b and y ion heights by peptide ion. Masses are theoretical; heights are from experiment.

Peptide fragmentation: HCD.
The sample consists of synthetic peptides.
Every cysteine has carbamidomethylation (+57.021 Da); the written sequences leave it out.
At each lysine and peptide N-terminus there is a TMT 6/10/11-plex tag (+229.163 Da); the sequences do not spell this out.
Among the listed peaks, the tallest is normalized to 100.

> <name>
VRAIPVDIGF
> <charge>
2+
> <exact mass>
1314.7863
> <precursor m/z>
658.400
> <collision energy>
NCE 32
Peak m/z	Relative intensity (%)	assignment
490.81	100	b7 2+
980.61	23	b7
575.86	18	b9 2+
547.35	15	b8 2+
669.46	7	b4
223.11	6	y2
166.09	4	y1
433.29	3	b6 2+
647.34	3	y6
865.58	3	b6
1093.69	3	b8
1150.71	3	b9
383.76	2	b5 2+
556.38	1	b3

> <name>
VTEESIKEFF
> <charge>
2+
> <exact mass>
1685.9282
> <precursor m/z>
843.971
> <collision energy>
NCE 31
Peak m/z	Relative intensity (%)	assignment
687.90	100	b8 2+
761.43	75	b9 2+
1358.70	62	y9
329.24	50	b1
623.38	38	b7 2+
559.33	25	b3
775.40	25	b5
799.46	25	y4
999.57	25	y6
1128.61	25	y7
430.29	12	b2
888.49	12	b6
1257.66	12	y8

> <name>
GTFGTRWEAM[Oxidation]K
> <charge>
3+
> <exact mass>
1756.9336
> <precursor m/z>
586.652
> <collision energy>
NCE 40
Peak m/z	Relative intensity (%)	assignment
376.28	100	y1
425.24	79	b6 2+
592.33	64	b4
582.80	59	b8 2+
535.31	52	b3
388.24	49	b2
693.38	48	b5
287.19	27	b1
618.32	19	b9 2+
594.35	16	y3
518.28	12	b7 2+
523.31	11	y2
1164.60	10	b8
723.39	8	y4
849.48	8	b6
583.81	7	y7 2+
691.84	5	b10 2+
909.47	5	y5
1235.64	5	b9
262.16	3	y2 2+
1035.56	3	b7

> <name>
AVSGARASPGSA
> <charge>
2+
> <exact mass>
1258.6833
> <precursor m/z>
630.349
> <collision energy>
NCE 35
Peak m/z	Relative intensity (%)	assignment
331.16	100	y4
301.21	72	b1
959.49	70	y11
860.42	67	y10
386.24	45	b6 2+
400.28	42	b2
465.27	33	b8 2+
585.83	32	b11 2+
177.09	19	y2
542.31	17	b10 2+
773.39	16	y9
418.19	12	y5
421.76	12	b7 2+
487.31	12	b3
544.33	12	b4

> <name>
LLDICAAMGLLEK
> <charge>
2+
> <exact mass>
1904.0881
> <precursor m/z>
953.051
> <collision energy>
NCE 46
Peak m/z	Relative intensity (%)	assignment
571.37	100	b3
343.25	56	b1
376.28	26	y1
456.34	19	b2
844.48	18	b5
684.45	15	b4
505.32	11	y2
915.52	11	b6
618.40	8	y3
986.55	8	b7
788.51	4	y5
1174.62	3	b9
731.49	2	y4
919.55	2	y6
1117.59	2	b8
990.59	1	y7